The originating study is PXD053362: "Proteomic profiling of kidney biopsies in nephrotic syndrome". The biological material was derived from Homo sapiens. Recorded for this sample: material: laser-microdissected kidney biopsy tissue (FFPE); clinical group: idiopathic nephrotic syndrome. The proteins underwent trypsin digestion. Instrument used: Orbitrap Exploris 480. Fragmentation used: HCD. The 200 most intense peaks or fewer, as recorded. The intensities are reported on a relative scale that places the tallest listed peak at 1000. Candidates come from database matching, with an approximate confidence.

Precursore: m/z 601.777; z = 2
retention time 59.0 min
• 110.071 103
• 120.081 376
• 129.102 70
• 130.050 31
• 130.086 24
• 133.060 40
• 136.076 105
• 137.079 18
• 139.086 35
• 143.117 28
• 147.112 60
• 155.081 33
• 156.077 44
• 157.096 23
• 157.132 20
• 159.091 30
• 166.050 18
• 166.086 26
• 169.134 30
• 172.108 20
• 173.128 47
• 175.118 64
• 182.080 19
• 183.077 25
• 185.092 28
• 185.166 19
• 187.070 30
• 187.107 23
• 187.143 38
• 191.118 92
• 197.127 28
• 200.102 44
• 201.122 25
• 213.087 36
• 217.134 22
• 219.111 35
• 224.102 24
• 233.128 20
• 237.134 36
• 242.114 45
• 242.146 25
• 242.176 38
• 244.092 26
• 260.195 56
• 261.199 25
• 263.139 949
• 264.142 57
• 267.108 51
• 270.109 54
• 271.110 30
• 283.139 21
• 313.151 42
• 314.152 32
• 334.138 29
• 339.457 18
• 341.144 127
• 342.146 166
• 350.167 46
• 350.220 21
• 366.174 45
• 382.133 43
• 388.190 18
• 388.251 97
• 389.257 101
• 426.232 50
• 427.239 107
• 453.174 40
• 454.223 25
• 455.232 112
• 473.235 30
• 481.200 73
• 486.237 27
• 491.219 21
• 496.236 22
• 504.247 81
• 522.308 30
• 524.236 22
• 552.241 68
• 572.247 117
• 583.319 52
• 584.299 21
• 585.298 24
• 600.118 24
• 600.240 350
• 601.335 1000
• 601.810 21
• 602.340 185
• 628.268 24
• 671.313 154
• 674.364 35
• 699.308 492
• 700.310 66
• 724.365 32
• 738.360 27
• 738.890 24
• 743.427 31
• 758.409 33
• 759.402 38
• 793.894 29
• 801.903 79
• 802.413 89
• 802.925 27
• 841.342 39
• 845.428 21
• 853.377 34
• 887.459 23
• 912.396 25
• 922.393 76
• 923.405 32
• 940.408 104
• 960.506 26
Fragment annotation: y1 (166.086), y2 (263.139), y3 (350.167), y5 (504.247), b2 (219.111), b3 (334.138), b6 (699.308), b8 (853.377), b9 (940.408), y5-H2O (486.237), y6-H2O (585.298), b9-H2O (922.393), a2 (191.118), a6 (671.313), internal-PG (155.081), internal-SP-CO (157.096), internal-VP-CO (169.134), internal-SP (185.092), internal-AD (187.070), internal-VP (197.127), internal-PGS-H2O (224.102), internal-HV (237.134), internal-PGS (242.114), internal-EH (267.108), internal-EHV (366.174), internal-DEH (382.133), internal-ADEH (453.174), internal-DEHV (481.200), immonium H (110.071), immonium F (120.081), y2 isotope (264.142), b6 isotope (700.310), b9-H2O isotope (923.405)
Sequence: FADEHVPGSPF - 98%
PTMs: none | Theoretical neutral mass: 1201.5404 Da | Bond coverage: 6 of 10 | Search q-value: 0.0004 | Cleavage: one end was not made by the enzyme